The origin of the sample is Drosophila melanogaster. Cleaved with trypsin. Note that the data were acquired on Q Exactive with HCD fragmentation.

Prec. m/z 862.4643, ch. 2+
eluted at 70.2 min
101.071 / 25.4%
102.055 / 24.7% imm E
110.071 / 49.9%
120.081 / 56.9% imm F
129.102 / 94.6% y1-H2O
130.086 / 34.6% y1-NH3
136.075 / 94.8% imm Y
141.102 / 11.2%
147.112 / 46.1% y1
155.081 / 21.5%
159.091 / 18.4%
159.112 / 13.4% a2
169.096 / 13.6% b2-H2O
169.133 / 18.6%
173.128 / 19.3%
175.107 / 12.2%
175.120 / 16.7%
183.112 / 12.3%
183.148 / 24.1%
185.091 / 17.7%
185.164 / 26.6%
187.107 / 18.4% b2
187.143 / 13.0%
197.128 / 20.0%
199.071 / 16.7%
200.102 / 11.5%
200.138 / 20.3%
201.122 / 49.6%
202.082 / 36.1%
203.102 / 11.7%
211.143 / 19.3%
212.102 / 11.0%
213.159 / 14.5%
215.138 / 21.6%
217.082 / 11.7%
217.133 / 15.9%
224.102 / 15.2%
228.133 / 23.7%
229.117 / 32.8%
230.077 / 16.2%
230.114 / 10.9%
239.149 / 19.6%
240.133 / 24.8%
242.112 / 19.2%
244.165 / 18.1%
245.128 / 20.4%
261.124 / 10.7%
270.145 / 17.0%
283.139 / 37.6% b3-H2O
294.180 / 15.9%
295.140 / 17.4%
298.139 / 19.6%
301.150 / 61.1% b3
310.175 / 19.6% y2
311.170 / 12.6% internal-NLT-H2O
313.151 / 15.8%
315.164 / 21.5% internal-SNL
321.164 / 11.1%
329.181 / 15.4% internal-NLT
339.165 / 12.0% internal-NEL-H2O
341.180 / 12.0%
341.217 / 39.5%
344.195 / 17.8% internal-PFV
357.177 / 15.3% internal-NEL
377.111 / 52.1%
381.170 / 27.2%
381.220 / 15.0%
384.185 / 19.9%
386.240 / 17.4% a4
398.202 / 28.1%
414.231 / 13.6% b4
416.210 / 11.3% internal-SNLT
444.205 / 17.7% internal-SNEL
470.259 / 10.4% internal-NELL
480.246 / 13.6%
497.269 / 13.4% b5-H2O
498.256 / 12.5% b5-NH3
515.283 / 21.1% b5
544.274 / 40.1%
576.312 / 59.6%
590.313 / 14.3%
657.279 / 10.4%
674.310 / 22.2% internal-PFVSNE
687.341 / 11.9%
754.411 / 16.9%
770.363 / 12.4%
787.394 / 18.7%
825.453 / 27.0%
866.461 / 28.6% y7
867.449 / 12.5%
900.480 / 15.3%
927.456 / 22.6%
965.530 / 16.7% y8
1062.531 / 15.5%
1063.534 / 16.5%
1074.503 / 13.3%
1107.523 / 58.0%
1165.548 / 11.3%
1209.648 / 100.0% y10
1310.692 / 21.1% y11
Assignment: VSNLTPFVSNELLYK
Conf.: confident
PTMs: none
Molecular formula: C80H126N18O24
Intensity explained: 39%
Bonds covered: 8 of 14
Precursor neutral mass: 1722.914 Da
Stretches of unproven order: V1-S2, P6-F7, S9-L13